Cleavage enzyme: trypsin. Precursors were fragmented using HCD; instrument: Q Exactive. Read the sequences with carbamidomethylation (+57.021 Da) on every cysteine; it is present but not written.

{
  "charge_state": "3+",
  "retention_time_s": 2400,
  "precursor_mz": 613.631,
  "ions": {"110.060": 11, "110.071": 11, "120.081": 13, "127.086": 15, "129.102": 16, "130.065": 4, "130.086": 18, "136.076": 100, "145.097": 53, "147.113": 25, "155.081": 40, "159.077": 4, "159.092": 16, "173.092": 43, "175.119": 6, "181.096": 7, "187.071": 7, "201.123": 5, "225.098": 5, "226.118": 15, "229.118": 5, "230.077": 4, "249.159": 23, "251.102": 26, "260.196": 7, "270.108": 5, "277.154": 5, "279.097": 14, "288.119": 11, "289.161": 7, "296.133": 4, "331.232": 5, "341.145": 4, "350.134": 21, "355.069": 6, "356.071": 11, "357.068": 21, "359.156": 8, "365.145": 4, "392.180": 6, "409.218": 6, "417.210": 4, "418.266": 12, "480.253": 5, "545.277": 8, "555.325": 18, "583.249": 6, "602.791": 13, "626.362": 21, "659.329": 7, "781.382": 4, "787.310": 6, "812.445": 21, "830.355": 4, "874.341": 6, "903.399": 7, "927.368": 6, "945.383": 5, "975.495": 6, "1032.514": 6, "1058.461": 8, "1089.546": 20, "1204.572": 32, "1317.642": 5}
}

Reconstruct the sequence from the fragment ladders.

The precursor's neutral mass is 1837.871 Da, given m/z 613.631 and charge 3+.

Reading from the C-terminal end, the y series starts at water plus a proton (19.018):
y1 147.113: +128.095 = K
y2 260.196: +113.083 = L/I
y3 331.232: +71.036 = A
y4 418.266: +87.034 = S
y5 555.325: +137.059 = H
y6 626.362: +71.037 = A
y7 812.445: +186.083 = W
y8 975.495: +163.050 = Y
y9 1032.514: +57.019 = G
y10 1089.546: +57.032 = G
y11 1204.572: +115.026 = D
y12 1317.642: +113.070 = L/I
Spacing between the final y ion and MH+: 521.24 = a gap, left open

b series read N-terminus first; origin at a proton (1.007):
b2 173.092: +172.085 = a gap that may be A + T (this step gives no order)
b 359.156: +186.064 = a gap that may be W, or A + D, or E + G (this step gives no order)

Joining the ladders at b 359.156 and y 1317.642: 163.09 = Y

From these steps alone: {172.085}{186.064}YLDGGYWAHSALK. Each L may be isoleucine.

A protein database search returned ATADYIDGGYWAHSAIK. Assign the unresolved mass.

The gap of 172.085 is AT, calculated 172.085.
The gap of 186.064 is AD, calculated 186.064.
Peptide mass: 1837.864 Da (calculated).

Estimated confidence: almost certain, 99%
Peak identities:
ion	m/z
imm H	110.071
y1-H2O	129.102
y1-NH3	130.086
imm Y	136.076
a2	145.097
y1	147.113
b2-H2O	155.081
internal SA	159.077
imm W	159.092
b2	173.092
internal AD	187.071
y4-NH3^2+	201.123
internal HS	225.098
b3-H2O	226.118
internal ID	229.118
internal DGG	230.077
internal YI-CO	249.159
internal DY-CO	251.102
y2	260.196
internal TAD-H2O	270.108
internal YI	277.154
internal DY	279.097
internal TAD	288.119
internal AHS	296.133
y3	331.232
b4-H2O	341.145
internal ADY	350.134
b4	359.156
internal DYI	392.180
internal HSAI	409.218
y4	418.266
y10^2+	545.277
y5	555.325
y11^2+	602.791
y6	626.362
y12^2+	659.329
y7	812.445
y8	975.495
y9	1032.514
y10	1089.546
y11	1204.572
y12	1317.642